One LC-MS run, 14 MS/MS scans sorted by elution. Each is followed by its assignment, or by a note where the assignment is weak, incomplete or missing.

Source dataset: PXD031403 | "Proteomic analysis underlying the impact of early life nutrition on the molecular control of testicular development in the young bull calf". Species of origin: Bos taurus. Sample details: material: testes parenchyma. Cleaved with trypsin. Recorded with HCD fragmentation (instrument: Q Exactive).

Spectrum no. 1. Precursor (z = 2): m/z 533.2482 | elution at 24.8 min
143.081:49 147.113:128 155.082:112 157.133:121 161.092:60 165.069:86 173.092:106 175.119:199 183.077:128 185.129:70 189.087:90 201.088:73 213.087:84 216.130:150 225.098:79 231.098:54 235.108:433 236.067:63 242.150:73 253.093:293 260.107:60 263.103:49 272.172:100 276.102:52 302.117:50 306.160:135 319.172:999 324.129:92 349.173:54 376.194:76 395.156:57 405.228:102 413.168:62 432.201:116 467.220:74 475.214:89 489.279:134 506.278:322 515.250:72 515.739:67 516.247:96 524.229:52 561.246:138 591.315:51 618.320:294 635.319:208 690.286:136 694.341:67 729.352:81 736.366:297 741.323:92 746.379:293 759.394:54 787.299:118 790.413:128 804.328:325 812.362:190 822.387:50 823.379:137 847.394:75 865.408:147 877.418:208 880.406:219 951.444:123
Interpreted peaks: 175.119 y1, 306.160 y2, 405.228 y3, 506.278 y4, 635.319 y5, 736.366 y6, 865.408 y7, 201.088 b2, 847.394 y7-H2O, 183.077 b2-H2O, 413.168 b4-H2O, 173.092 a2
Possible identities: {"EAETETVMR": "very strong"}
Monoisotopic mass: 1064.4808 Da; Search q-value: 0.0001
Looks chimeric with: DHAFNMSDK [z=2] - 147.113 y1, 253.093 b2, 324.129 b3, 349.173 y3, 741.323 y6, 812.362 y7

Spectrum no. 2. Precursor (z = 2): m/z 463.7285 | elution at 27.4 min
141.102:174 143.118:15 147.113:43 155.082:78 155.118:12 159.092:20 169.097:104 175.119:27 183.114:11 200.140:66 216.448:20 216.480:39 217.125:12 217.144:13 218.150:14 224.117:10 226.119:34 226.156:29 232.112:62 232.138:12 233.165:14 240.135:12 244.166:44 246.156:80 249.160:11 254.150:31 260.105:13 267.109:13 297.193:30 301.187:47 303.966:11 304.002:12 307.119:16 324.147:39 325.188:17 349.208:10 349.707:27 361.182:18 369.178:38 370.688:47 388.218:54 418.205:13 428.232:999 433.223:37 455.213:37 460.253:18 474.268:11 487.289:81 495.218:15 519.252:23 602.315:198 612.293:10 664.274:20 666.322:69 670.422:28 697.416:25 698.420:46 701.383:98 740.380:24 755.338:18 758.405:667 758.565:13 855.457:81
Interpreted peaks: 175.119 y1, 246.156 y2, 361.182 y3, 474.268 y4, 740.380 y6, 370.688 y6++, 324.147 b2, 455.213 precursor-NH3++, 159.092 imm. W
Possible identities: {"WHELDAR": "strong"}
Monoisotopic mass: 925.4406 Da; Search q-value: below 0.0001
Looks chimeric with: APGVDVSGPK [z=2] - 147.113 y1, 169.097 b2, 226.119 b3, 244.166 y2, 301.187 y3, 325.188 b4, 388.218 y4, 487.289 y5, 602.315 y6, 701.383 y7, 758.405 y8, 855.457 y9

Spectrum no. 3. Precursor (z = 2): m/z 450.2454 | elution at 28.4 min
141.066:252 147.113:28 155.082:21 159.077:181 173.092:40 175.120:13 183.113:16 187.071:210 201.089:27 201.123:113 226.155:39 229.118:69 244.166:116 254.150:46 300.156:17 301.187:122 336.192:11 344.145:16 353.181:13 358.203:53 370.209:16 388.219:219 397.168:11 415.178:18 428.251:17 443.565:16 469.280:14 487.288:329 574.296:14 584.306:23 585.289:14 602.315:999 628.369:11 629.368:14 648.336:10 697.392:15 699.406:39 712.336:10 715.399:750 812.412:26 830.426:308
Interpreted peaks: 147.113 y1, 244.166 y2, 428.251 y4, 628.369 y6, 699.406 y7, 201.089 b2, 226.155 y2-H2O, 173.092 a2
Possible identities: {"AEASLPSPK": "strong"}
Monoisotopic mass: 898.4760 Da; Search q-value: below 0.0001

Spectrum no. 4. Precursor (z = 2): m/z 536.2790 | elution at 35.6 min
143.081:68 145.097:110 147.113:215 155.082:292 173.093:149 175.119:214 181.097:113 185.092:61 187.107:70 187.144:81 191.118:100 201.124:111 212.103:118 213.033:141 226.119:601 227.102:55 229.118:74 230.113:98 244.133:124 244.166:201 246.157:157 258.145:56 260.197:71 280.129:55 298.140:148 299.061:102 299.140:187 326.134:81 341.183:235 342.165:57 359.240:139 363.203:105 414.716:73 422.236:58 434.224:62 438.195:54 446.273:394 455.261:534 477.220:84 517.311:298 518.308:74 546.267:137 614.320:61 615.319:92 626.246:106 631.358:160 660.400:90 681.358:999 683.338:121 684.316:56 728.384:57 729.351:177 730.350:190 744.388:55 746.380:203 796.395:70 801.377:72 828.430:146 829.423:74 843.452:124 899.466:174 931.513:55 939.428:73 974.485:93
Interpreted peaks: 147.113 y1, 244.166 y2, 455.261 y4, 681.358 y6, 341.183 y6++, 828.430 y7, 414.716 y7++, 899.466 y8, 173.093 b2, 244.133 b3, 155.082 b2-H2O, 226.119 b3-H2O, 145.097 a2, 212.103 int(PN), 227.102 int(PE)
Possible identities: {"ATAFPEPNPK": "very strong"}
Monoisotopic mass: 1070.5397 Da; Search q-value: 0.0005

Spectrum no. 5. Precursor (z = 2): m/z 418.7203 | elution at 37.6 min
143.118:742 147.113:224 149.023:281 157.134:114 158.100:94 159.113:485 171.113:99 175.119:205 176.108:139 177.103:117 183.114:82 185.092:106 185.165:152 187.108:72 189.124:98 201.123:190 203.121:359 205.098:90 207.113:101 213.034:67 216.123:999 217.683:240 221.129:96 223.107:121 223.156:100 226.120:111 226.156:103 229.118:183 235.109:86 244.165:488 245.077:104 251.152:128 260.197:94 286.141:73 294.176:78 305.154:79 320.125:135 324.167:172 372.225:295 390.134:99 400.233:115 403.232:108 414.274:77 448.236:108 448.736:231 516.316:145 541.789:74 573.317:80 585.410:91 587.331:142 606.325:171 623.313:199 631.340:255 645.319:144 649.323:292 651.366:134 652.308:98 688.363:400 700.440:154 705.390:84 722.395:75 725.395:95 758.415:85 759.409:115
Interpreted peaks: 175.119 y1, 403.232 y3, 516.316 y4, 631.340 y5, 688.363 y6, 205.098 b2, 320.125 b3, 177.103 a2
Possible identities: {"FGDIVER with an M+1 precursor": "moderate"}

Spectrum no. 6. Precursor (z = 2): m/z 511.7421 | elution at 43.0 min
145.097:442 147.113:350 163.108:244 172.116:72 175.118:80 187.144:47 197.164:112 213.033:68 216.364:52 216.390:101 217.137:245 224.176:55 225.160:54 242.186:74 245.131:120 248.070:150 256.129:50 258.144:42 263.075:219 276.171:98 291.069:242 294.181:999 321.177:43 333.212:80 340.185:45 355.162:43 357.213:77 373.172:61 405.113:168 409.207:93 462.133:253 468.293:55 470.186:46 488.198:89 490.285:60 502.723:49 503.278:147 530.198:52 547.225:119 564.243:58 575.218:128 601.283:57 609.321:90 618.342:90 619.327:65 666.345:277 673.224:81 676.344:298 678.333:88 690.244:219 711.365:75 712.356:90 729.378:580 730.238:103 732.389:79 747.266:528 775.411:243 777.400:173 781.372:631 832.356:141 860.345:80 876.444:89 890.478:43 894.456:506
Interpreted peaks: 175.118 y1, 490.285 y4, 619.327 y5, 676.344 y6, 775.411 y7, 248.070 b2
Possible identities: {"SC(cam)VGEMLAR": "strong"}
Monoisotopic mass: 1021.4685 Da; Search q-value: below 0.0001
Looks chimeric with: DIKEKDFK [z=2] - 147.113 y1, 294.181 y2, 357.213 b3, 409.207 y3, 666.345 y5, 729.378 b6, 876.444 b7

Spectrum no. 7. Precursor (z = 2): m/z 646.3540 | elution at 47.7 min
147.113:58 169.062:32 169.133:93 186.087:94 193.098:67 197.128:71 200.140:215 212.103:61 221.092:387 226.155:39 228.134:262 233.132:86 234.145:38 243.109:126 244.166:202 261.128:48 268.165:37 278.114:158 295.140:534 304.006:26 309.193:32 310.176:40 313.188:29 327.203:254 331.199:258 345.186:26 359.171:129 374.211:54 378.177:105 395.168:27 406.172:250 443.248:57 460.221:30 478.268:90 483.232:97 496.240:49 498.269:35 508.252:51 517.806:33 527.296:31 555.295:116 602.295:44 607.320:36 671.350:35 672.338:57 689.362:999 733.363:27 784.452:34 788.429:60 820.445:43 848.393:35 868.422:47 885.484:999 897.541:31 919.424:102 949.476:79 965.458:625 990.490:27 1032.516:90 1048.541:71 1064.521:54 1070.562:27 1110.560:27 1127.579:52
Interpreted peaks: 147.113 y1, 244.166 y2, 784.452 y7, 897.541 y8, 517.806 y9++, 395.168 b4, 508.252 b5, 607.320 b6, 949.476 b9, 1048.541 b10, 226.155 y2-H2O, 1127.579 b11-H2O
Possible identities: {"AADHLVNVEVPK": "strong"}
Monoisotopic mass: 1290.6932 Da; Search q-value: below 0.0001
Looks chimeric with: YGGQPVPNFPSK [z=2] - 221.092 b2, 234.145 y2, 278.114 b3, 331.199 y3, 406.172 b4, 478.268 y4, 602.295 b6, 689.362 y6, 788.429 y7, 885.484 y8, 1070.562 y10

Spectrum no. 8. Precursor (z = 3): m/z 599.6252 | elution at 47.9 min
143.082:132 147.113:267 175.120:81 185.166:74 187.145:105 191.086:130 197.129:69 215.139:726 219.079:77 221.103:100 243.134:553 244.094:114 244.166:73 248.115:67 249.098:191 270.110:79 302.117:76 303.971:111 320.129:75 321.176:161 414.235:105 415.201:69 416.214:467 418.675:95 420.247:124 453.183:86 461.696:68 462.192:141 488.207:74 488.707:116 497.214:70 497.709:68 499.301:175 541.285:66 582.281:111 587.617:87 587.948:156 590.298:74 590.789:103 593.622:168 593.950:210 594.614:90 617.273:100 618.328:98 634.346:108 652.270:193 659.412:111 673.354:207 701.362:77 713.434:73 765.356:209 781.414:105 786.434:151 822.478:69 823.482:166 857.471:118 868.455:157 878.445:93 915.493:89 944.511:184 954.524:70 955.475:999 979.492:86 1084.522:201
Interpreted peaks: 147.113 y1, 416.214 y4, 673.354 y7, 786.434 y8, 857.471 y9, 944.511 y10, 541.285 y11++, 248.115 b2-H2O, 249.098 b2-NH3, 418.675 b7-NH3++, 461.696 b8-H2O++, 497.214 b9-H2O++, 497.709 b9-NH3++, 593.622 precursor-H2O+++, 593.950 precursor-NH3+++, 270.110 int(PGD)
Possible identities: {"QHTDSFHSALGSLPGDK": "strong"}
Monoisotopic mass: 1795.8489 Da; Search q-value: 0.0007
Looks chimeric with: IESSFDVVSSK [z=2] - 243.134 b2, 321.176 y3, 420.247 y4, 781.414 y7, 955.475 y9, 1084.522 y10

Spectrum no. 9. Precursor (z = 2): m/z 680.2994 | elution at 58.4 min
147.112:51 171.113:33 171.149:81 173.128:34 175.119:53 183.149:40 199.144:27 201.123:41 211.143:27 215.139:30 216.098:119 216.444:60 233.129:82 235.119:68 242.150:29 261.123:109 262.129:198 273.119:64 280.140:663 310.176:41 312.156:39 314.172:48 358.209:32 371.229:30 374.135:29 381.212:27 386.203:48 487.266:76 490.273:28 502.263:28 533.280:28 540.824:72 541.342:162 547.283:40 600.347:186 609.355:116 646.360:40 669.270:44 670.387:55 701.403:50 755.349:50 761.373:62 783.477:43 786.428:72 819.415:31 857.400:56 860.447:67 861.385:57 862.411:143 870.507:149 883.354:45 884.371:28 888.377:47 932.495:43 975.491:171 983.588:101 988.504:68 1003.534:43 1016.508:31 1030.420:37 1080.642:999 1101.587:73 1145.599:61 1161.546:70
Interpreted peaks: 175.119 y1, 669.270 y5, 883.354 y7, 1030.420 y8, 201.123 b2, 312.156 b3-H2O, 173.128 a2
Possible identities: {"LSEFDVEM(ox)SMR": "weak", "LSEFDVEMSM(ox)R": "very weak"}

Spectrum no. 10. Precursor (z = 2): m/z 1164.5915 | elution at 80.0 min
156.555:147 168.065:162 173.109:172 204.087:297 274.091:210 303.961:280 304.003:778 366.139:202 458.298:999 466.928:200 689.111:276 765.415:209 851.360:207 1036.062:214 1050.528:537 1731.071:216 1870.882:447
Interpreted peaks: 458.298 y4, 765.415 y7, 1050.528 y20++, 1870.882 b18
Possible identities: {"IDATSESALASRFDVSGYPTIK": "weak"}

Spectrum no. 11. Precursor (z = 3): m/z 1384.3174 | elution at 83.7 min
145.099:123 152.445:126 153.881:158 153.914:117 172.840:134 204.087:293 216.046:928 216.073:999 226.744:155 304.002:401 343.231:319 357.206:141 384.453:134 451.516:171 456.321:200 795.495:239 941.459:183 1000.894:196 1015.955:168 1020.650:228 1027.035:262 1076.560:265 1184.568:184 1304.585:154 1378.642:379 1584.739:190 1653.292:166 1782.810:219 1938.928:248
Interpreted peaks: 343.231 y3, 456.321 y4, 795.495 y7, 1020.650 y9, 941.459 y16++, 1938.928 y17, 1184.568 b10, 1378.642 precursor-NH3+++
Possible identities: {"LQAYLEEHAEEEANEEDVLGDETEEEEPKPLELPVK": "weak"}

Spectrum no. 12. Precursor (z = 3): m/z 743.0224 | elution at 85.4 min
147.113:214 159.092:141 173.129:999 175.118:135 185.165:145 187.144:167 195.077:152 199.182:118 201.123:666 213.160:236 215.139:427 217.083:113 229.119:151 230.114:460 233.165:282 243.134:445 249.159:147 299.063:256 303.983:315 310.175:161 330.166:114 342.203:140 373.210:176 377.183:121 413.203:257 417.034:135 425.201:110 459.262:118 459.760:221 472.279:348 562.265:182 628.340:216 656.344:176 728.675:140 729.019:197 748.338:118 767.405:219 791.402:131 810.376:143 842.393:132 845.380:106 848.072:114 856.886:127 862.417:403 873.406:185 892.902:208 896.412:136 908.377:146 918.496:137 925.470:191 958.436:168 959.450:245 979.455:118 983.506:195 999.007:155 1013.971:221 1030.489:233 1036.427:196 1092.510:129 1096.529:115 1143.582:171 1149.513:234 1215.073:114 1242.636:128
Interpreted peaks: 147.113 y1, 310.175 y2, 425.201 y3, 562.265 y4, 748.338 y5, 908.377 y6, 1036.427 y7, 1149.513 y8, 842.393 y13++, 892.902 y14++, 1013.971 y16++, 201.123 b2, 979.455 b9, 959.450 b16++, 173.129 a2, 342.203 int(VLE), 159.092 imm. W
Possible identities: {"TVLETYGTNVLQC(cam)WHDYK": "very strong"}
Monoisotopic mass: 2226.0416 Da; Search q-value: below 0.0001

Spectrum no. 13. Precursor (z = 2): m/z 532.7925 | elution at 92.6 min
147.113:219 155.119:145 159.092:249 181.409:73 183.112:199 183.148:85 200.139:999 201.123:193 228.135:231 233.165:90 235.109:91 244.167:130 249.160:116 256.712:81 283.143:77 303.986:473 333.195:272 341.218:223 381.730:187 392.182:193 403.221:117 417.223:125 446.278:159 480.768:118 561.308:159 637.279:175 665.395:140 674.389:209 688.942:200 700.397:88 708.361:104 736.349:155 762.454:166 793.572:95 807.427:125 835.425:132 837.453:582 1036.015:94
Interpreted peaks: 147.113 y1, 333.195 y2, 446.278 y3, 561.308 y4, 674.389 y5, 837.453 y6, 228.135 b2, 200.139 a2, 392.182 int(YLD), 159.092 imm. W
Possible identities: {"NLYLDLWK": "very strong"}
Monoisotopic mass: 1063.5702 Da; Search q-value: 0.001

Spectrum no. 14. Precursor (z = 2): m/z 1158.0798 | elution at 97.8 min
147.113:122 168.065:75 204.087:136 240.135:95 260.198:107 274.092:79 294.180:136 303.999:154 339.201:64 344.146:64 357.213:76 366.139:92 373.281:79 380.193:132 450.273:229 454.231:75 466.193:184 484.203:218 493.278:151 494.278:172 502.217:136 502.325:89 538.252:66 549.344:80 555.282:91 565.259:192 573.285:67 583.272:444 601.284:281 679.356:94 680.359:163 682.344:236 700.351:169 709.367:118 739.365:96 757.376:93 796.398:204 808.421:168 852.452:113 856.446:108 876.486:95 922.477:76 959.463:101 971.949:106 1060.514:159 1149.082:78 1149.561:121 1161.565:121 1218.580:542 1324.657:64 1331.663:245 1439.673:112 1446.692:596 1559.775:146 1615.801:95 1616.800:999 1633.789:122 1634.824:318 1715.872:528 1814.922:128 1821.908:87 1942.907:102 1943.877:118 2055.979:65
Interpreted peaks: 147.113 y1, 260.198 y2, 373.281 y3, 502.325 y4, 876.486 y7, 808.421 y13++, 922.477 y15++, 1324.657 b11, 1439.673 b12, 1942.907 b16, 971.949 b16++, 2055.979 b17, 1149.082 precursor-H2O++, 1149.561 precursor-NH3++
Possible identities: {"AVWDLDRPLEEDC(cam)TLELLK": "strong"}
Monoisotopic mass: 2314.1515 Da; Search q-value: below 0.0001
Looks chimeric with: EDVGTVVGIDLGTTYSC(cam)VGVFK [z=2] - 294.180 y2, 344.146 b3, 450.273 y4, 502.217 b5, 549.344 y5, 601.284 b6, 700.351 b7, 757.376 b8, 959.463 y8, 1060.514 y9, 1161.565 y10, 1218.580 y11, 1331.663 y12, 1446.692 y13, 1559.775 y14, 1616.800 y15, 1715.872 y16